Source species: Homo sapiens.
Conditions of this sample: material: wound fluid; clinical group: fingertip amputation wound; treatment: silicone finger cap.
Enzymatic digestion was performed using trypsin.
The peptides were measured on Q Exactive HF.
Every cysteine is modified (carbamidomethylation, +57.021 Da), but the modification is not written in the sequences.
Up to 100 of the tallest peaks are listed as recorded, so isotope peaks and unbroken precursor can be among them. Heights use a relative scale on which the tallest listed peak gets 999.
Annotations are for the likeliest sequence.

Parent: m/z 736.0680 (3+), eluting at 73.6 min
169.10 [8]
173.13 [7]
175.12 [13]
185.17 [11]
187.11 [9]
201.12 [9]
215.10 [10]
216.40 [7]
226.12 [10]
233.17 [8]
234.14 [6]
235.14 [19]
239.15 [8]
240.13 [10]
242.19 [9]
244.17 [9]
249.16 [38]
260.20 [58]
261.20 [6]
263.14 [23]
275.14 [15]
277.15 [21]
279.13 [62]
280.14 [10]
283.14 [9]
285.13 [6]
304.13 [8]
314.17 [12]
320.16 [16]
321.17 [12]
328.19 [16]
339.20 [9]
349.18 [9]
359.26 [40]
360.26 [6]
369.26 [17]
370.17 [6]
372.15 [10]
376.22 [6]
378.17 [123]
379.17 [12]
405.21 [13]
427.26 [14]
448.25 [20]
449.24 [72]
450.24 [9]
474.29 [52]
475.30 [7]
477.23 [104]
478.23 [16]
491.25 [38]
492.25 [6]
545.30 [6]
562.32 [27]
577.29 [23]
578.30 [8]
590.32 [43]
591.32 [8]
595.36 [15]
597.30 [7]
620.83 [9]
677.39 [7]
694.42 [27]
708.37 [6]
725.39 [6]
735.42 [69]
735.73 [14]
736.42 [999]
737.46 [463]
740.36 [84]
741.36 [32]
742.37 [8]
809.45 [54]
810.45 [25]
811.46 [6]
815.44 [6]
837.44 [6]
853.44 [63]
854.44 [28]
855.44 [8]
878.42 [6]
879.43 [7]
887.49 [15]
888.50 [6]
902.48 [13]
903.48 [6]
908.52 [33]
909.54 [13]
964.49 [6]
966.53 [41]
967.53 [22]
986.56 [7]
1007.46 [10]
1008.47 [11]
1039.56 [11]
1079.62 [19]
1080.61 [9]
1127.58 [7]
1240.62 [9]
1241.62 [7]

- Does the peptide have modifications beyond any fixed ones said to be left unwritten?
  No, nothing to report.

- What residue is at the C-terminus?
  Arginine [R].

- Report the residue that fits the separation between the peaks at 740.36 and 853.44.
  The spacing of 113.08 matches leucine or isoleucine (L/I), whose residue mass is 113.08.

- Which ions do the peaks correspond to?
  175.12 y1, 349.18 y3, 448.25 y4, 577.29 y5, 740.36 y6, 853.44 y7, 966.53 y8, 1079.62 y9, 837.44 y15^2, 277.15 b2, 405.21 b3, 815.44 b7, 902.48 b8, 1127.58 b10, 620.83 b11^2, 249.16 a2, 283.14 int(PGQ), 339.20 int(PQL), 370.17 int(PGQS), 741.36 y6 iso1, 742.37 y6 iso2, 854.44 y7 iso1, 855.44 y7 iso2, 903.48 b8 iso1, 967.53 y8 iso1

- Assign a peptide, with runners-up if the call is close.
  YLQKPGQSPQLLIYEVSSR
Conf.: near certain

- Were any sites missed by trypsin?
  It has none.